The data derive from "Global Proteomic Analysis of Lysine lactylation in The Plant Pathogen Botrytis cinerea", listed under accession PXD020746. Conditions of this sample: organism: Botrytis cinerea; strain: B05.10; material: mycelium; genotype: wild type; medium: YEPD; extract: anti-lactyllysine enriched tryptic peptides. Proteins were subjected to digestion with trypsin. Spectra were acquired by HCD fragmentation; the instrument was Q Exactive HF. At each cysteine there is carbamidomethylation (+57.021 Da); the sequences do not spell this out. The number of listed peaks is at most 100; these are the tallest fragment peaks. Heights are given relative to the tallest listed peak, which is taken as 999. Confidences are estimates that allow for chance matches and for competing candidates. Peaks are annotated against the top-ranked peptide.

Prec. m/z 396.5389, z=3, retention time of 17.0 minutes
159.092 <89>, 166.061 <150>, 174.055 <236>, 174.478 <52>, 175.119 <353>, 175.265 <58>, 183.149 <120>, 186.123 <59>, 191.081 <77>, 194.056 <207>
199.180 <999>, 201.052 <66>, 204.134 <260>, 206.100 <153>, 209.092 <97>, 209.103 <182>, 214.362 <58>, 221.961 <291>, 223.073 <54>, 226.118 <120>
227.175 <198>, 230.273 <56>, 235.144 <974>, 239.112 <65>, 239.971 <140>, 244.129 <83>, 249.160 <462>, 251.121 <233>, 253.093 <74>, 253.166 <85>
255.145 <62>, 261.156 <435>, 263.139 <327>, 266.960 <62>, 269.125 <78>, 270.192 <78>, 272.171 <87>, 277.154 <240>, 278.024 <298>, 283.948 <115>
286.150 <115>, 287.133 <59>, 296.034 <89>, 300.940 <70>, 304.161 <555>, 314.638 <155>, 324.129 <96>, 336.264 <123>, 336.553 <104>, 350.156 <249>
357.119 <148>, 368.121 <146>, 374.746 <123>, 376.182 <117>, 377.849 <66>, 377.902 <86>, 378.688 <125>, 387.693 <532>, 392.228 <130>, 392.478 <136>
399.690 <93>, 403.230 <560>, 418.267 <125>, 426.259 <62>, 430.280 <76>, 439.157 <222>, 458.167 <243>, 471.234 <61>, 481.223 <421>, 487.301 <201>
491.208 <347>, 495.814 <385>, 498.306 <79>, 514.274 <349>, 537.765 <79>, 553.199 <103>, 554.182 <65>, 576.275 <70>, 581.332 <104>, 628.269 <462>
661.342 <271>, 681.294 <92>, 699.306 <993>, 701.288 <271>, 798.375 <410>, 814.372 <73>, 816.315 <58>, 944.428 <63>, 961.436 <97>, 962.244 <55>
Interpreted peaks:
y(2) +NK	261.16
y(3) +D	376.18
y(4) +D	491.21
y(5) +H	628.27
y(5)^2	314.64
y(6) +A	699.31
y(6)^2	350.16
y(7) +V	798.38
y(7)^2	399.69
y(8) +Y	961.44
y(8)^2	481.22
y(9)^2 +I	537.77
b(2) +II	227.18
y(2)-NH3	244.13
y(6)-H2O	681.29
a(2)	199.18
internal AHD	324.13
internal HDD	368.12
internal AHDD	439.16
internal YVAH	471.23
Peptide: IIYVAHDDNK
Confidence: 99%
Chemical formula: C53H82N14O17
Theoretical neutral mass: 1186.5982 Da
Precursor mass error: -2.8 ppm
Share of listed intensity explained: 33%
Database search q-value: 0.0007
Precursor neutral mass: 1186.595 Da